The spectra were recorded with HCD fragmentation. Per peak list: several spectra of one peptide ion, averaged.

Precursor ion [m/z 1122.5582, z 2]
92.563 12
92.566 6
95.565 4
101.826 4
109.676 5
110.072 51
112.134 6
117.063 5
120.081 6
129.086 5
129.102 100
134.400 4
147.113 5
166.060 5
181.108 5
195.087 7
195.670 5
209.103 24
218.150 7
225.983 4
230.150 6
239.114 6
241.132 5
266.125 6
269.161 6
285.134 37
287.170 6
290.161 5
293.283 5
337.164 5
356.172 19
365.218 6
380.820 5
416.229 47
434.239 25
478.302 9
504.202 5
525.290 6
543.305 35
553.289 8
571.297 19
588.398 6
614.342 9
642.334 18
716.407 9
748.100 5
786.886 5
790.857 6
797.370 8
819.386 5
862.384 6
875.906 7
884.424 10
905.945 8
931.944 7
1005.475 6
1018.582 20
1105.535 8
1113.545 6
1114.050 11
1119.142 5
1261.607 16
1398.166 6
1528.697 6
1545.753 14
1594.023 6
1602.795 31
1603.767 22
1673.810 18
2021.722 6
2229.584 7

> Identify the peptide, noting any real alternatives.
GTKFHAGANVGC[+57.0215]GRDHTLFAK
Est. probability: 99%

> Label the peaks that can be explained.
110.07 Imm-H | 120.08 Imm-F | 129.10 y1-H2O | 147.11 y1 | 181.11 HA-CO internal | 209.10 HA internal | 218.15 y2 | 230.15 TK internal | 239.11 HT internal | 266.13 HAG internal | 269.16 b3-H2O | 285.13 FH internal | 287.17 b3 | 337.16 HAGA internal | 356.17 FHA internal | 365.22 y3 | 416.23 b4-H2O | 434.24 b4 | 478.30 y4 | 543.31 a5 | 553.29 b5-H2O | 571.30 b5 | 614.34 a6 | 642.33 b6 | 716.41 y6 | 905.95 y17++ | 931.94 b18-NH3++ | 1005.48 b19-NH3++ | 1113.55 precursor-H2O++ | 1114.05 precursor-NH3++ | 1261.61 y11 | 1528.70 b15 | 1545.75 y14 | 1673.81 y16

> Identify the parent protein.
Large ribosomal subunit protein bL27 (rpmA, P0A7L8), residues 42 to 62.